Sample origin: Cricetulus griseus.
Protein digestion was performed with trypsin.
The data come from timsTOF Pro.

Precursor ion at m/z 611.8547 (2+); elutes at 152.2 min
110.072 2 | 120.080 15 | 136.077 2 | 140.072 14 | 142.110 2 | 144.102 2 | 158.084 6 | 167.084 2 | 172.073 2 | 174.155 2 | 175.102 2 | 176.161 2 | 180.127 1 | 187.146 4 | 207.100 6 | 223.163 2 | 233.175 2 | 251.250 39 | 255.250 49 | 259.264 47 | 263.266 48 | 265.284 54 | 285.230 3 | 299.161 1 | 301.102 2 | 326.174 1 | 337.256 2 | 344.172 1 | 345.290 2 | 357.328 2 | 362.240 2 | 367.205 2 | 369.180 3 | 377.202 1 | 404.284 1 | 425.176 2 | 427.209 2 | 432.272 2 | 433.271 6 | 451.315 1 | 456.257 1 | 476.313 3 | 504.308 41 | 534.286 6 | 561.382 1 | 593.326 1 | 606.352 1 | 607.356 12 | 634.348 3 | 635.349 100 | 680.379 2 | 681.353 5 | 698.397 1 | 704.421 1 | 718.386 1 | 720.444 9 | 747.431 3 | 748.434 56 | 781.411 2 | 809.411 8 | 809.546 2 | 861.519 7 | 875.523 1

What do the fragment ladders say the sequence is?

The precursor sits at m/z 611.8547 with charge 2+, so the neutral mass is 1221.695 Da.

b fragments, read from the N-terminus, starting with one proton (1.007):
b1 362.240: +361.233 = G with the terminal +304.21
b2 433.271: +71.031 = A
b3 504.308: +71.037 = A
b4 635.349: +131.041 = M
b5 748.434: +113.085 = L/I
b6 861.519: +113.085 = L/I
Gap between the last b ion and the whole peptide (MH+, less water): 343.17 = a stretch of undetermined residues

Sequence with mass gaps: (tmtpro)-GAAMLL{343.17}. L is written for L/I.

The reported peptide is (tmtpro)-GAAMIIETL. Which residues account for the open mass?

343.17 Da is ETL, whose residues add up to 343.174.
Calculated mass 1221.696 Da; observed 1221.695 Da.

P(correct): 0.90
Marked peaks: {"b1": 362.240, "b2": 433.271, "b3": 504.308, "b4": 635.349, "b5": 748.434, "b6": 861.519, "a3": 476.313, "a4": 607.356}